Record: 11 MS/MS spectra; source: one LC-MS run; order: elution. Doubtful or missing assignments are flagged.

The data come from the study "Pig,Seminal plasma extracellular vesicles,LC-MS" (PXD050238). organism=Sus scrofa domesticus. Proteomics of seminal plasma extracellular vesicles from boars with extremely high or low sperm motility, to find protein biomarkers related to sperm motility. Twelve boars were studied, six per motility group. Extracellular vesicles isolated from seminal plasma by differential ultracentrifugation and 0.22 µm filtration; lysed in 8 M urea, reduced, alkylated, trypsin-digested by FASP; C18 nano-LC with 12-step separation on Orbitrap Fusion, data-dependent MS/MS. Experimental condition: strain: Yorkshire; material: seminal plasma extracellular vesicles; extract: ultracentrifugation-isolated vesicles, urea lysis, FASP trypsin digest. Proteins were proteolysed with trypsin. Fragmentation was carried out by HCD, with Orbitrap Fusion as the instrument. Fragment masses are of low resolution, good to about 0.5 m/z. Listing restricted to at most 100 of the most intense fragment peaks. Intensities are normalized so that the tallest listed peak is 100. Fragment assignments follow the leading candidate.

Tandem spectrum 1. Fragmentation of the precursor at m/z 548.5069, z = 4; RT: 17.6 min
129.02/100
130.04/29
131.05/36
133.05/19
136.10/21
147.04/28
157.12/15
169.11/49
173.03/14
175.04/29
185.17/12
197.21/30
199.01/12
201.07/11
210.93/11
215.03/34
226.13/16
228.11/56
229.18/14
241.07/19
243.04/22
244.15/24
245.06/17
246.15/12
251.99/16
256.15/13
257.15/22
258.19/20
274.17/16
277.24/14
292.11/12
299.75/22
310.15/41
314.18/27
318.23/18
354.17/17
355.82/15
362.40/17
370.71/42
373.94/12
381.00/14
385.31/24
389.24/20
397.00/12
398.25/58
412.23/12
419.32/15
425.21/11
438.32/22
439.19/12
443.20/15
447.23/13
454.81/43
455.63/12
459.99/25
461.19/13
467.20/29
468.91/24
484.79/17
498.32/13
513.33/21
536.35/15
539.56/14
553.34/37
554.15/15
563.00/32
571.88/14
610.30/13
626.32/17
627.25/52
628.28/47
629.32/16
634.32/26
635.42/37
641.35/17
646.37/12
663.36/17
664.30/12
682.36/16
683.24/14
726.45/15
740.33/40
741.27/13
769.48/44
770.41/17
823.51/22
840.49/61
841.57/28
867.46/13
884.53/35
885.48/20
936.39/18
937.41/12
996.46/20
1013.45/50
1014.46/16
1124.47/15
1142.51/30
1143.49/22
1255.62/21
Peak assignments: imm. Y (136.10), y1 (147.04), b2-H2O (256.15), b2 (274.17), y2 (310.15), b6(2+) (370.71), b7(2+) or y10(3+) (419.32), y3 (438.32), b8(2+) (468.91), y4 (553.34), y4+i (554.15), y9(2+) (571.88), b5 (626.32), y5 (682.36), y12(2+) (726.45), b6 (740.33), b6+i (741.27), y6 (769.48), y6+i (770.41), y7 (884.53), y7+i (885.48), b8 (936.39), b8+i (937.41), y8-NH3 (996.46), y8 (1013.45), y8+i (1014.46), y9 (1142.51), y9+i (1143.49), y10 (1255.62)
Peptide call: LC(cam)NTHNPVIEEN(deam)SEDKYK, 0.95
Theoretical neutral mass: 2189.9899 Da; Share of listed intensity explained: 30%; Bond coverage: 13 of 17; From protein: Lymphocyte antigen 6 family member K (LY6K, A0A4X1UTL0); Species: Sus scrofa; Precursor neutral mass: 2189.998 Da; Stretches of unproven order: L1-C2, N3-H5, P7-V8

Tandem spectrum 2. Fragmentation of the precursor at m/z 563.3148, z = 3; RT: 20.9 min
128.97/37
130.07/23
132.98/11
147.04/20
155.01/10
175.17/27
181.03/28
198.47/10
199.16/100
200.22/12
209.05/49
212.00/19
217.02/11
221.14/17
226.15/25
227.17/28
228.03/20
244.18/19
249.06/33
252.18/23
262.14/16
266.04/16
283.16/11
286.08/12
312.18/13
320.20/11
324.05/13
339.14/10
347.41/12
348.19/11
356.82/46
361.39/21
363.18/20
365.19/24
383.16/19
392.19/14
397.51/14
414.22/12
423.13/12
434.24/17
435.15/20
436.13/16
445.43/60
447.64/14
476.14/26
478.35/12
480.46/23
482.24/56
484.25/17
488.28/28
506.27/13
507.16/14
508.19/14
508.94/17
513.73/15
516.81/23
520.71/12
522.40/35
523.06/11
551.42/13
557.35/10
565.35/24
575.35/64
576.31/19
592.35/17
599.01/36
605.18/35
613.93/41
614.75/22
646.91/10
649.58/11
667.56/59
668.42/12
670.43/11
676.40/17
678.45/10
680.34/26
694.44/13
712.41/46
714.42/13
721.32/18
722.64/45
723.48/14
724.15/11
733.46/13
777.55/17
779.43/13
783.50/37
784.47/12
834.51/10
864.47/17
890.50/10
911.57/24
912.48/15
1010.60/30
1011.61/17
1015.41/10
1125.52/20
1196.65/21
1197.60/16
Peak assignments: y1 (175.17), a2 (199.16), b2 (227.17), y6(2+) (356.82), y7(2+) (392.19), y12(3+) (445.43), y4 (488.28), y9(2+) (506.27), y5 (575.35), y5+i (576.31), y11(2+) (599.01), y12(2+) (667.56), b6 (678.45), y6-H2O (694.44), y6 (712.41), y7 (783.50), y7+i (784.47), y8 (911.57), y8+i (912.48), y9 (1010.60), y9+i (1011.61), y10 (1125.52), y11 (1196.65), y11+i (1197.60)
Peptide call: LIQHAN(deam)VQAHSSLIR, 0.80; or LIQHANVQ(deam)AHSSLIR, 0.15
Positional isomers that this scan does not fully resolve.
Precursor neutral mass: 1686.923 Da

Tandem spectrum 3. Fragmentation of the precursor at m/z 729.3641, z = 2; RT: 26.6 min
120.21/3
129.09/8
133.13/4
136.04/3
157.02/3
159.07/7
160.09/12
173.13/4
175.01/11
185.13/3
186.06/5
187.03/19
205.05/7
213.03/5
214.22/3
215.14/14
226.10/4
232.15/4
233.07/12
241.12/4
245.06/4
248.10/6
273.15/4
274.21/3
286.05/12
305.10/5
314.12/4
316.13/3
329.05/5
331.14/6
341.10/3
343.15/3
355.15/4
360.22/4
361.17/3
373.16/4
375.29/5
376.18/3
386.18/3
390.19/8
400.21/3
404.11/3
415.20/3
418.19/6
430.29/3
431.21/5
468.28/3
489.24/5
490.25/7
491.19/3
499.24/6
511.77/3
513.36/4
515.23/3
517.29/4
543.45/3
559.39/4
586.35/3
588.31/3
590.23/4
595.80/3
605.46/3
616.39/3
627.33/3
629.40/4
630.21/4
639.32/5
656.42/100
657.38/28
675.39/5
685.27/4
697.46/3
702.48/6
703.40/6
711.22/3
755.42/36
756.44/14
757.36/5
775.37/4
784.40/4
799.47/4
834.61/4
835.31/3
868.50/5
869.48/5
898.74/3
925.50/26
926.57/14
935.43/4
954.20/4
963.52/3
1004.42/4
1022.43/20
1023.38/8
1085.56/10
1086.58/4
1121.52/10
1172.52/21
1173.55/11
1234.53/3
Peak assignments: a2 (159.07), y1 (175.01), b2 (187.03), y2-NH3 (215.14), y2 (232.15), b3 (286.05), y3-NH3 (343.15), b4-H2O (355.15), y3 (360.22), b4 (373.16), y4 (431.21), b5-H2O (515.23), y5 (559.39), b6 (590.23), y6-NH3 (639.32), y6 (656.42), y6+i (657.38), b7-H2O (685.27), b7 (703.40), y7 (755.42), y7+i (756.44), b8-H2O (784.40), y8 (868.50), y9 (925.50), y9+i (926.57), y10 (1085.56), y10+i (1086.58), y11 (1172.52), y11+i (1173.55)
Peptide call: DAVSC(cam)GIVPQAQGR, 0.99
Theoretical neutral mass: 1456.7093 Da; Share of listed intensity explained: 55%; Bond coverage: 12 of 13; Precursor neutral mass: 1456.714 Da; Stretches of unproven order: D1-A2

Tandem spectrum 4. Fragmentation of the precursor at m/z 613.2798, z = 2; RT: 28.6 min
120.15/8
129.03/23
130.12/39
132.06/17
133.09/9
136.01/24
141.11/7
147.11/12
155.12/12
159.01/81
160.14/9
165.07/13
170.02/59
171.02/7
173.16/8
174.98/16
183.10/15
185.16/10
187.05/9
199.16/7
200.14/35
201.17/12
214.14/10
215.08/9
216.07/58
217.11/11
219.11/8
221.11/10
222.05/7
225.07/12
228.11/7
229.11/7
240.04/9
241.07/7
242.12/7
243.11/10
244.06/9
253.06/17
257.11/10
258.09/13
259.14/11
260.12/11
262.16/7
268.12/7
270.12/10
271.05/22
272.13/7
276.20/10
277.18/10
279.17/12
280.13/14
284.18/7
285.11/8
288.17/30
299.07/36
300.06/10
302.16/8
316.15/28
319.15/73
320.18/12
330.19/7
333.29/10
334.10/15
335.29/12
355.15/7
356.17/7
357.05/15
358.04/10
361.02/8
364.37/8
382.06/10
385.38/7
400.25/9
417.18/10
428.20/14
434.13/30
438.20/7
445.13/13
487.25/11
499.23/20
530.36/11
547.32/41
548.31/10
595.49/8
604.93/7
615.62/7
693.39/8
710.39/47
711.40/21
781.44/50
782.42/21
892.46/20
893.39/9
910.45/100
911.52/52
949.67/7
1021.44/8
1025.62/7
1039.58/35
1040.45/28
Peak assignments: imm. Y (136.01), y2-H2O (214.14), a2 (288.17), y3-NH3 (302.16), b2 (316.15), y3 (319.15), a3 or y4-NH3 (417.18), y4 (434.13), b3 (445.13), y5 (547.32), y5+i (548.31), y6-NH3 (693.39), y6 (710.39), y6+i (711.40), y7 (781.44), y7+i (782.42), y8-H2O (892.46), y8 (910.45), y8+i (911.52), y9-H2O (1021.44), y9 (1039.58), y9+i (1040.45)
Peptide call: WEEAYIN(deam)SGR, 0.99
Theoretical neutral mass: 1224.5411 Da; Share of listed intensity explained: 39%; Bond coverage: 7 of 9; From protein: PMIS2 transmembrane protein (A0A8D0Z5A1); Species: Sus scrofa; Precursor neutral mass: 1224.545 Da; Stretches of unproven order: S8-R10

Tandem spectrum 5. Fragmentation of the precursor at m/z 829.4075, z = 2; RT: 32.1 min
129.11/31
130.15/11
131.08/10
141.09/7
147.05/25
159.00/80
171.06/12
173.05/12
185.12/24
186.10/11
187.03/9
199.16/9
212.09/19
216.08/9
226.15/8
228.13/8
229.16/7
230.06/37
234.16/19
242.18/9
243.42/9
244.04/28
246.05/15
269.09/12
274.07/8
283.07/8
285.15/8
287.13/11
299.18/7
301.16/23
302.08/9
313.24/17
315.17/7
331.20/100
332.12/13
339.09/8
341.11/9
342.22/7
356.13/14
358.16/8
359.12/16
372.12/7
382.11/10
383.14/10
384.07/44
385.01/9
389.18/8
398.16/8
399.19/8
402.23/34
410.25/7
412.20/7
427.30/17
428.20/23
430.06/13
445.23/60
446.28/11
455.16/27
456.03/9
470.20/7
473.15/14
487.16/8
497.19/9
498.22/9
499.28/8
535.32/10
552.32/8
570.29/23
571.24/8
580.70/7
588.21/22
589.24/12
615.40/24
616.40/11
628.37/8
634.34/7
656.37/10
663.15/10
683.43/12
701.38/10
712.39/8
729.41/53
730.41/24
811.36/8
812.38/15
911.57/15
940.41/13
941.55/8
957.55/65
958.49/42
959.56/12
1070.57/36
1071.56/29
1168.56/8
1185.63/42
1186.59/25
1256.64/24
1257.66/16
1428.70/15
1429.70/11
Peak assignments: y1-H2O (129.11), b2-H2O (141.09), y1 (147.05), b2 (159.00), b3-H2O (212.09), y2-H2O (216.08), b3 (230.06), y2 (234.16), b4-H2O (269.09), b4 (287.13), y3 (331.20), b5-H2O (384.07), b5-H2O+i (385.01), b5 (402.23), y4-NH3 (428.20), y4 (445.23), y4+i (446.28), b6-H2O (455.16), b6-H2O+i (456.03), y9-H2O(2+) (470.20), b6 (473.15), b7-H2O (570.29), b7 (588.21), y6 (615.40), y6+i (616.40), b8 (701.38), y7-NH3 (712.39), y7 (729.41), y7+i (730.41), b9-H2O (812.38), y9-NH3 (940.41), y9-NH3+i (941.55), y9 (957.55), y9+i (958.49), y10 (1070.57), y10+i (1071.56), y11-NH3 (1168.56), y11 (1185.63), y11+i (1186.59), y12 (1256.64), y12+i (1257.66), y14 (1428.70), y14+i (1429.70)
Peptide call: TGAGDAN(deam)IEVNGLNPSK, 0.95
Theoretical neutral mass: 1656.7955 Da; Share of listed intensity explained: 65%; Bond coverage: 13 of 16; Precursor neutral mass: 1656.800 Da; Stretches of unproven order: T1-G2, E9-V10, G12-L13

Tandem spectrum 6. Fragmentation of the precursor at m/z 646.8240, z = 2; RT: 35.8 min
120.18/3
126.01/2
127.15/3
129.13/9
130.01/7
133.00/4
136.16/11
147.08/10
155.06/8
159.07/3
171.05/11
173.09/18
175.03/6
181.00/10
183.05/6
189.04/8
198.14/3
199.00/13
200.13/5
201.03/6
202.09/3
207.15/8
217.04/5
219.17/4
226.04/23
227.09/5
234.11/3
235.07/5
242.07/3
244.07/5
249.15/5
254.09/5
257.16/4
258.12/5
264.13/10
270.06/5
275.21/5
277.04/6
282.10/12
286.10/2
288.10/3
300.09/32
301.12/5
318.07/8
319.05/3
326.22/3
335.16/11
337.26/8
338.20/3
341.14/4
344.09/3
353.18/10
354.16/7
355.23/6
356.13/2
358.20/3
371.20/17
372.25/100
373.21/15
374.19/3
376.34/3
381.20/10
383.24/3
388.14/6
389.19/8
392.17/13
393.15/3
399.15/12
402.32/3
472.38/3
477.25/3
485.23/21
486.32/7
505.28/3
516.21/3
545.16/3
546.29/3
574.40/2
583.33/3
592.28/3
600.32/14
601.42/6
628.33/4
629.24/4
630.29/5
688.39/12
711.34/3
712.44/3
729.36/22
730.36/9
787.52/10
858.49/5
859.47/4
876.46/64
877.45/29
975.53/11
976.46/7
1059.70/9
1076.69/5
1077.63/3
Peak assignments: y1-H2O (129.13), y1 (147.08), a2 (189.04), b2-H2O (199.00), b2 (217.04), y2-H2O (257.16), y2-NH3 (258.12), y2 (275.21), b3-H2O (300.09), b3 (318.07), y3 (372.25), y3+i (373.21), a4 (389.19), b4-H2O (399.15), y4 (485.23), y4+i (486.32), b5-H2O (546.29), y5-NH3 (583.33), y5 (600.32), y5+i (601.42), y6-H2O (711.34), y6 (729.36), y6+i (730.36), y7-H2O (858.49), y7 (876.46), y7+i (877.45), y8 (975.53), y8+i (976.46)
Peptide call: ESTVFEN(deam)LPQK, 0.95
Theoretical neutral mass: 1291.6296 Da; Share of listed intensity explained: 51%; Bond coverage: 9 of 10; Precursor neutral mass: 1291.633 Da; Stretches of unproven order: E1-S2

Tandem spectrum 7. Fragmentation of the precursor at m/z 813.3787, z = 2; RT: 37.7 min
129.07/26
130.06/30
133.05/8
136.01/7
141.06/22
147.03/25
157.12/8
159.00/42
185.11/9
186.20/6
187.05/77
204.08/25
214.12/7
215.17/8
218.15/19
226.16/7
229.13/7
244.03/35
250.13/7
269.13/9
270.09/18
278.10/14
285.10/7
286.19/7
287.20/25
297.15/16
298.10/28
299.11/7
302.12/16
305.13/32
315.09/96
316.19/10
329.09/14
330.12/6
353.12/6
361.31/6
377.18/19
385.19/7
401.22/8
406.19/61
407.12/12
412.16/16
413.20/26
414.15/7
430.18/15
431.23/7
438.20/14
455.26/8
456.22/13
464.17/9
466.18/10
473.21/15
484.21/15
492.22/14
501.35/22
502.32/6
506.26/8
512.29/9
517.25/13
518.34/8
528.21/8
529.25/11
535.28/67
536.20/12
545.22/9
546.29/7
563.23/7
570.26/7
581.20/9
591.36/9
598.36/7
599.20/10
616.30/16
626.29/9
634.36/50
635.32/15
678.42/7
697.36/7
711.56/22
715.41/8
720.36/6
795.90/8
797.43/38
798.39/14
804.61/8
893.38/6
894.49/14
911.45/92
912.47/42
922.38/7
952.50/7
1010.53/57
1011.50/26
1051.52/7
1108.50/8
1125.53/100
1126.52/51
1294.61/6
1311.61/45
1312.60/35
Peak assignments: y1-H2O (129.07), y1-NH3 (130.06), imm. Y (136.01), y1 (147.03), b2 (187.05), y2 (218.15), a3 or y3-H2O (287.20), b3-H2O (297.15), b3-NH3 (298.10), y3 (305.13), b3 (315.09), y4 (406.19), y4+i (407.12), y8(2+) (456.22), a4 (473.21), b4-NH3 (484.21), y5-H2O (517.25), y5 (535.28), y5+i (536.20), y10(2+) (563.23), b5-NH3 (599.20), b5 or y6-H2O (616.30), y6 (634.36), y6+i (635.32), b6-H2O (697.36), b6 (715.41), y12(2+) (720.36), y7 (797.43), y7+i (798.39), y8-H2O (893.38), y8 (911.45), y8+i (912.47), y9 (1010.53), y9+i (1011.50), y10-NH3 (1108.50), y10 (1125.53), y10+i (1126.52), y11-NH3 (1294.61), y11 (1311.61), y11+i (1312.60)
Peptide call: ADQWN(deam)VNYVETSAK, 0.95
Theoretical neutral mass: 1624.7369 Da; Share of listed intensity explained: 64%; Bond coverage: 12 of 13; From protein: small monomeric GTPase (RALA, A0A8D0TBS4); Species: Sus scrofa; Precursor neutral mass: 1624.743 Da; Stretches of unproven order: A1-D2

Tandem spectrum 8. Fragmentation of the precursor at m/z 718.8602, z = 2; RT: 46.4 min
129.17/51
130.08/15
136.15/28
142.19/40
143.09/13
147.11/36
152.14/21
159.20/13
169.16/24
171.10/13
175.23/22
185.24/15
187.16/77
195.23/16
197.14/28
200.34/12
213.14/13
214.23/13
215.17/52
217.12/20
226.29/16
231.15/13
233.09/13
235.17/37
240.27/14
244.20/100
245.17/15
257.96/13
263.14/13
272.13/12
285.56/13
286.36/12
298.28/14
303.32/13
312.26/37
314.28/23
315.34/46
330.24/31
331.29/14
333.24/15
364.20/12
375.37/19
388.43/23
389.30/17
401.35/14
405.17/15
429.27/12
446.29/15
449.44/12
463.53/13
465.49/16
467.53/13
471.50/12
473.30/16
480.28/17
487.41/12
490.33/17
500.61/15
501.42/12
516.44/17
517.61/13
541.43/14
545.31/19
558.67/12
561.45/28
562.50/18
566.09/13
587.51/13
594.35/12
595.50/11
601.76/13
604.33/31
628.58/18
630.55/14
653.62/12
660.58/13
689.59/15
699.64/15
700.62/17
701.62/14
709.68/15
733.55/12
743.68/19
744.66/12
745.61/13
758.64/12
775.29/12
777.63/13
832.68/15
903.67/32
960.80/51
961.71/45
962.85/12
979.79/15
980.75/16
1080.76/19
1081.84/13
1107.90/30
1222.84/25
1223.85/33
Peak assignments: y1-H2O (129.17), y1 (147.11), a2 (187.16), b2-H2O (197.14), b2 (215.17), y2-H2O (226.29), y2 (244.20), y3-NH3 (298.28), b3-H2O (312.26), y3 (315.34), b3 (330.24), a4 (449.44), b5-H2O (516.44), y5 (541.43), y6 (628.58), y7 (743.68), y7+i (744.66), y8 (903.67), y9 (960.80), y11 (1222.84)
Peptide call: ITDFGC(cam)N(deam)SILAPK, 0.98
Theoretical neutral mass: 1435.7017 Da; Share of listed intensity explained: 34%; Bond coverage: 10 of 12; From protein: Guanylyl cyclase C (GUCY2C, P55204); Species: Sus scrofa; Precursor neutral mass: 1435.706 Da; Stretches of unproven order: I1-T2

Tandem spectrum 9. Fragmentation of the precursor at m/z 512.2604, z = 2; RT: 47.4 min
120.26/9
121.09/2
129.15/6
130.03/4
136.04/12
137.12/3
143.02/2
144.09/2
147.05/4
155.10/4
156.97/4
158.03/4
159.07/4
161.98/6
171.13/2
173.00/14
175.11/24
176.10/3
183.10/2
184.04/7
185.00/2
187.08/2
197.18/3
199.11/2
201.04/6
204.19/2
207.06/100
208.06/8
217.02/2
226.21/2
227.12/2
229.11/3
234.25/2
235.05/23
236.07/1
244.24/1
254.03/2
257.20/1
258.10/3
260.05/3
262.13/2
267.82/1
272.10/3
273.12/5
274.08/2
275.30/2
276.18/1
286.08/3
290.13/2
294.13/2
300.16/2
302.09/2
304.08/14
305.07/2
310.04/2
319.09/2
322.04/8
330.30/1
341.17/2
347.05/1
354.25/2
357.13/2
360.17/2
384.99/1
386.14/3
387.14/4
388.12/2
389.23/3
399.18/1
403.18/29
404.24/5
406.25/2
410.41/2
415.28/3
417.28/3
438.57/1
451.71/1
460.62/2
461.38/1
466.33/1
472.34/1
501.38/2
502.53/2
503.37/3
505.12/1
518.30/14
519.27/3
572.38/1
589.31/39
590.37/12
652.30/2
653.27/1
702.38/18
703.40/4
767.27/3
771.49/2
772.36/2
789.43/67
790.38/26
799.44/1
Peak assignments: imm. F (120.26), y1 (175.11), a2 (207.06), b2-H2O (217.02), b2 (235.05), y2-H2O (272.10), y2-NH3 (273.12), a3 (294.13), b3-H2O (304.08), b3 (322.04), y3 (403.18), y3+i (404.24), b4-H2O (417.28), y4 (518.30), y4+i (519.27), y5 (589.31), y5+i (590.37), y6 (702.38), y6+i (703.40), y7 (789.43), y7+i (790.38)
Peptide call: SFSLAN(deam)LDR, 0.95
Theoretical neutral mass: 1022.5033 Da; Share of listed intensity explained: 66%; Bond coverage: 6 of 8; Precursor neutral mass: 1022.506 Da; Stretches of unproven order: S1-F2, L7-D8

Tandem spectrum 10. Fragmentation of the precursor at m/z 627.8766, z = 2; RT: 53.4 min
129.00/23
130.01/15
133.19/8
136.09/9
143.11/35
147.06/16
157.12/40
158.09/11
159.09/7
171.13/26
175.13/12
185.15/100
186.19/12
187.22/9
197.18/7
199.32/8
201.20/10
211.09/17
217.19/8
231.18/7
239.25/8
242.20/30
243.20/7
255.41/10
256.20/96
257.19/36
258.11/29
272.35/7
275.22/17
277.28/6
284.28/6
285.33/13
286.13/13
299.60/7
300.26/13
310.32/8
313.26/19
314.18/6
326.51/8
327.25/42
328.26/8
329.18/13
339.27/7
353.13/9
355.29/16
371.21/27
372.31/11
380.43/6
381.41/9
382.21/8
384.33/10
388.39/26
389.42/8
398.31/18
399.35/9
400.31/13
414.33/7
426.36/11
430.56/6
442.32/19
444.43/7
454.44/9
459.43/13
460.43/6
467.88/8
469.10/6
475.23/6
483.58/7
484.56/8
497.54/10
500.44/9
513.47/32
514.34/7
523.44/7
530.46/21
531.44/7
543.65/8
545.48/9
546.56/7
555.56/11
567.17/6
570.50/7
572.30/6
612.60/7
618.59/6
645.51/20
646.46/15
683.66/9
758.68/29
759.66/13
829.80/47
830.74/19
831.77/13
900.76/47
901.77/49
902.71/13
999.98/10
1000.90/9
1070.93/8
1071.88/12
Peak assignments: y1 (147.06), a2 (157.12), b2 (185.15), b3 (256.20), y2 (275.22), b4 (355.29), y3 (388.39), y3+i (389.42), a5 (398.31), b5 (426.36), y4 (459.43), b6 (497.54), y10(2+) (500.44), y5-NH3 (513.47), y5-NH3+i (514.34), y5 (530.46), y5+i (531.44), y6 (645.51), y7 (758.68), y7+i (759.66), y8 (829.80), y8+i (830.74), y9 (900.76), y11 (1070.93)
Peptide call: LAAVAAIN(deam)AAIQK, 0.95
Theoretical neutral mass: 1253.7343 Da; Share of listed intensity explained: 41%; Bond coverage: 11 of 12; Precursor neutral mass: 1253.739 Da; Stretches of unproven order: L1-A2

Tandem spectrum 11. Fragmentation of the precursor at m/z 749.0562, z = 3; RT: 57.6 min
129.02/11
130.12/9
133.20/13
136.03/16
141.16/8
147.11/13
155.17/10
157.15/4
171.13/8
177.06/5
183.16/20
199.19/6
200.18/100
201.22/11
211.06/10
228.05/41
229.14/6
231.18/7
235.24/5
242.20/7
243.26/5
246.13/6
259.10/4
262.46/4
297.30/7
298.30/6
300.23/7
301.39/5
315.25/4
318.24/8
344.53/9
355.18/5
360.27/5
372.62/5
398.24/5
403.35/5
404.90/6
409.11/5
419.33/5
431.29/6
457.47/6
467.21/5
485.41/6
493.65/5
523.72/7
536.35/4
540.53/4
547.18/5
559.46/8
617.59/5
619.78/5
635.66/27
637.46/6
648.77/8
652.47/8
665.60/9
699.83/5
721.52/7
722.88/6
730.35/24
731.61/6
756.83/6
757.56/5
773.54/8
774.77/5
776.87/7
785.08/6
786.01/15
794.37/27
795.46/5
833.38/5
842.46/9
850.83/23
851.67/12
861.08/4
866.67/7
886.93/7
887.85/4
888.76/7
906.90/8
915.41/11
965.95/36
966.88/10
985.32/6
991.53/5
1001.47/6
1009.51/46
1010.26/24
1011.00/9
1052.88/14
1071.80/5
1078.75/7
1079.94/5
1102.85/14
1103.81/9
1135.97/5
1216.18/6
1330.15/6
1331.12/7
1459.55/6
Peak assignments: y1-H2O (129.02), y1 (147.11), a2 (200.18), b2-NH3 (211.06), b2 (228.05), y2 (246.13), b3 (315.25), y3 (360.27), b4-H2O (398.24), y11(2+) (665.60), y12(2+) (730.35), y6 (773.54), y13(2+) (794.37), y14(2+) (850.83), y15-NH3(2+) or y15-H2O(2+) (906.90), b8 or y15(2+) (915.41), y16(2+) (965.95), y17(2+) (1009.51)
Peptide call: NLSTEIQEN(deam)LSEIRQENVK, 0.55; or NLSTEIQENLSEIRQENVK with an M+1 precursor, 0.20; or NLSTEIQ(deam)ENLSEIRQENVK, 0.05
A deamidated peptide is hard to tell from a heavier isotope of the unmodified one.
Precursor neutral mass: 2244.147 Da